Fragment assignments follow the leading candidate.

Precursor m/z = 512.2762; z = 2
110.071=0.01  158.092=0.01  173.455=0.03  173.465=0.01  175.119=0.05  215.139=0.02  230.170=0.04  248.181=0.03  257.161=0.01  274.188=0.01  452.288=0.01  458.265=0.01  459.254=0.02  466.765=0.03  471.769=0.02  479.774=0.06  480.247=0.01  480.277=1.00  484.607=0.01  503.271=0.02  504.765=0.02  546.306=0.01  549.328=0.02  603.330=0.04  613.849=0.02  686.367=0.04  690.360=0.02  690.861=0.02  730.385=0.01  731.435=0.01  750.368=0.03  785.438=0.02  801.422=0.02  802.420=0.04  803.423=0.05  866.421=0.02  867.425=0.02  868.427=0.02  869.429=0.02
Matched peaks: 175.119 y(1), 274.188 y(2), 546.306 b(4), 603.330 b(5), 750.368 b(6), 158.092 y(1)-NH3, 257.161 y(2)-NH3, 686.367 b(6)-CH4SO, 785.438 b(7)-CH4SO, 480.277 precursor-CH4SO²⁺, 503.271 precursor-H2O²⁺, 230.170 intact tag
Top candidate: [TMT6plex]-GTSAGM[Oxidation]VR, probability 90%
Calculated mass: 1022.5382 Da; Error: -0.3 ppm; Bond coverage: 4 of 7; Source protein: Protein FAM118B (FAM118B, Q9BPY3); Position in protein: 325-332; Residues the ladder does not order: G1-A4

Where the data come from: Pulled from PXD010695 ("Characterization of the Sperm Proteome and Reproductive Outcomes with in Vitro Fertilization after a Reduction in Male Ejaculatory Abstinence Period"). Origin (species): Homo sapiens. Sample details: material: sperm from semen; clinical group: normal. Enzymatic digestion was performed using trypsin. Spectra were acquired by HCD fragmentation; the instrument was Orbitrap Fusion.